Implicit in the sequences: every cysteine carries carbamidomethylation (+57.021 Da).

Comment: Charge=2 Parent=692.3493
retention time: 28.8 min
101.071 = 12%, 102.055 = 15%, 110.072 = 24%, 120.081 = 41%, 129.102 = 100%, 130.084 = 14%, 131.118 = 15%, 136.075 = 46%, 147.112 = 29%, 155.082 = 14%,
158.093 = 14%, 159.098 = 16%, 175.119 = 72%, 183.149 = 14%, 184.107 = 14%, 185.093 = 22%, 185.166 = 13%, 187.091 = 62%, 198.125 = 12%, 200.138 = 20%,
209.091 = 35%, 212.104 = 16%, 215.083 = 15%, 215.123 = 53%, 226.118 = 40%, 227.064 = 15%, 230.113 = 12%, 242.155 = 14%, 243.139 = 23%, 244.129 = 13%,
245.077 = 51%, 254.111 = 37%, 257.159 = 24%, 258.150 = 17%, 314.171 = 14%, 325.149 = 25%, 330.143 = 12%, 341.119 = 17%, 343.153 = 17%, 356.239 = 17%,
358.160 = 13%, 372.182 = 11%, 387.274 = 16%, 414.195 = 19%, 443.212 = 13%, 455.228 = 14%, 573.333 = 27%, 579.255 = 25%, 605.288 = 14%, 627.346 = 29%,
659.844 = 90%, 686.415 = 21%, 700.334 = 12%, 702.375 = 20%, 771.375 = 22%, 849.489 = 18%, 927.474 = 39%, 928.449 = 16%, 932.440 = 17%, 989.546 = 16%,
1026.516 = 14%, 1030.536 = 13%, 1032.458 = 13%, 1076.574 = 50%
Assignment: EDIVGVATFYNR, near certain
Matched intensity: 23%
Bond coverage: 6 of 11
Neutral mass: 1382.684 Da
Interpreted peaks: 102.055 a1 | 120.081 imm. F | 136.075 imm. Y | 158.093 y1-NH3 | 175.119 y1 | 227.064 b2-H2O | 245.077 b2 | 358.160 b3 | 455.228 y8-H2O^2 | 700.334 y5 | 771.375 y6 | 927.474 y8

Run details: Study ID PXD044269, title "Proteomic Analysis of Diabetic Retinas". The sample under study is from Mus musculus. The study asks how diabetes changes the retinal proteome and O-glycoproteome in mice. Retinas from streptozotocin-induced diabetic and vehicle-treated control mice were taken 12 weeks after injection and analysed by global GeLC-MS/MS proteomics, with a separate O-glycan enriched workflow. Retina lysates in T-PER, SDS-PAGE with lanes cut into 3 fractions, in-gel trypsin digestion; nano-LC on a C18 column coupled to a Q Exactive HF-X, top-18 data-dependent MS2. Sample details: strain: C57BL/6J; material: retina; extract: global proteome (no glycan enrichment). Digested with trypsin. How were the ions fragmented? By HCD.